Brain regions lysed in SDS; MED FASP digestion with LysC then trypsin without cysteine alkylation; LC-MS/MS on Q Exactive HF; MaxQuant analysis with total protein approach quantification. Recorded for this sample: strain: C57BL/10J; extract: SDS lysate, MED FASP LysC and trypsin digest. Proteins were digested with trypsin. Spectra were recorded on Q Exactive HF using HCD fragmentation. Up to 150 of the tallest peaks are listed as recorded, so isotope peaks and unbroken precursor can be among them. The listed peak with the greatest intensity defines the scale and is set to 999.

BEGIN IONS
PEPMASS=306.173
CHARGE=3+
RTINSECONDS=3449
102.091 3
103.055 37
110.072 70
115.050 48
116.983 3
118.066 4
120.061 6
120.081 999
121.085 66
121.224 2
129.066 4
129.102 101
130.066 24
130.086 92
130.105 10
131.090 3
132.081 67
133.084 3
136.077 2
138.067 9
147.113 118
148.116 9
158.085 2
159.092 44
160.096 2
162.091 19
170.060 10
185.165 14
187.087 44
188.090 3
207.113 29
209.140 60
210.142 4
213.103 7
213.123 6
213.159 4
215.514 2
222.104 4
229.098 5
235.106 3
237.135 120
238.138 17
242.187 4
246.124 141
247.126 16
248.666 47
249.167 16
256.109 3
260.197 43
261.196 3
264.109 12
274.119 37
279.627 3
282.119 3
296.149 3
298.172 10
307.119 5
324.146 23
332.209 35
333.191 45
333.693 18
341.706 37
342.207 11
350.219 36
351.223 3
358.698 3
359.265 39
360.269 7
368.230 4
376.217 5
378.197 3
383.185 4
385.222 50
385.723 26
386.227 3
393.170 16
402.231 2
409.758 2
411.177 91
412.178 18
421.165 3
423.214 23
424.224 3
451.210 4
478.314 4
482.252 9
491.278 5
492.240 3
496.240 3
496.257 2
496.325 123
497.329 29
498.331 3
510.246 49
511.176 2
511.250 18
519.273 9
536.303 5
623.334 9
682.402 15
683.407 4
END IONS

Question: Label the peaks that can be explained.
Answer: imm(F) 120.08 | internal SW-CO 246.12 | y4 496.33 | internal HV 237.14 | y1 147.11 | y1-H2O 129.10 | y1-NH3 130.09 | internal SWH 411.18 | imm(H) 110.07 | imm(F)+i 121.09 | internal HV-CO 209.14 | y6^2 385.22 | internal SWHV 510.25 | y4^2 248.67 | y5-NH3^2 333.19 | imm(W) 159.09 | y2 260.20 | y3 359.27 | internal SW 274.12 | y5^2 341.71 | internal HVI 350.22 | y4+i 497.33 | a2 207.11 | y6^2+i 385.72 | internal WHV 423.21 | internal WH 324.15 | y5-NH3^2+i 333.69 | internal SWHV+i 511.25 | internal SWH+i 412.18 | internal HV+i 238.14 | y4^2+i 249.17 | internal SW-CO+i 247.13 | internal SWH-H2O 393.17 | y5 682.40 | internal VI-CO 185.17 | y5^2+i 342.21 | y1-H2O+i 130.11 | y1+i 148.12 | y3+i 360.27 | y6-H2O^2 376.22 | y2-H2O 242.19 | y4-H2O 478.31 | y5+i 683.41 | internal VI 213.16 | internal HV-CO+i 210.14 | y1-NH3+i 131.09 | internal HVI+i 351.22 | y6^2+2i 386.23 | b2 235.11 | internal SW-H2O 256.11 | y4+2i 498.33 | b4^2 279.63 | internal WH-CO 296.15 | imm(W)+i 160.10

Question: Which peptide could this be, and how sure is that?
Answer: FSWHVIK [very high]